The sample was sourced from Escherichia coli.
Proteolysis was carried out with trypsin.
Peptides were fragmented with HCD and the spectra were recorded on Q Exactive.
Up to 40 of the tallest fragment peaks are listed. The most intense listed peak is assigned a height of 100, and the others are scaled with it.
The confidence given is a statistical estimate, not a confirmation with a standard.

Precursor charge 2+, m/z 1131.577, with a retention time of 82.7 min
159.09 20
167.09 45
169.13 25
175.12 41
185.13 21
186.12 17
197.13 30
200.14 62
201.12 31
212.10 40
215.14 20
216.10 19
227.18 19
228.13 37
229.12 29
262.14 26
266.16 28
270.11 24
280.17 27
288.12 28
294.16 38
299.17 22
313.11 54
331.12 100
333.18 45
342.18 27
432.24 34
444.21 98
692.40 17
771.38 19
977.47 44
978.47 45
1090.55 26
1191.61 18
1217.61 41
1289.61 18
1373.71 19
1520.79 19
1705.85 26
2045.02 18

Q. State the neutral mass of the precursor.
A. Mass (neutral) 2261.139 Da, computed as (m/z − 1.00728) × 2.

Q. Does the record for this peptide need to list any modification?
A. No.

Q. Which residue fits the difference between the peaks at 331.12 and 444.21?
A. Gap: 113.09 | Match: leucine or isoleucine (L/I) | Residue mass: 113.08

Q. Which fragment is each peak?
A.
y2 262.14
y3 333.18
y4 432.24
y6 692.40
y11 1217.61
y13 1373.71
y14 1520.79
y16 1705.85
b3 331.12
b4 444.21
b3-18 313.11
internal-IGQ 299.17

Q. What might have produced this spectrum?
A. DSQLIGQFGVGFYSAFIVADK [99%]

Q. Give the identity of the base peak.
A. m/z 331.12 represents b3, namely the first 3 residues (DSQ), charge 1+.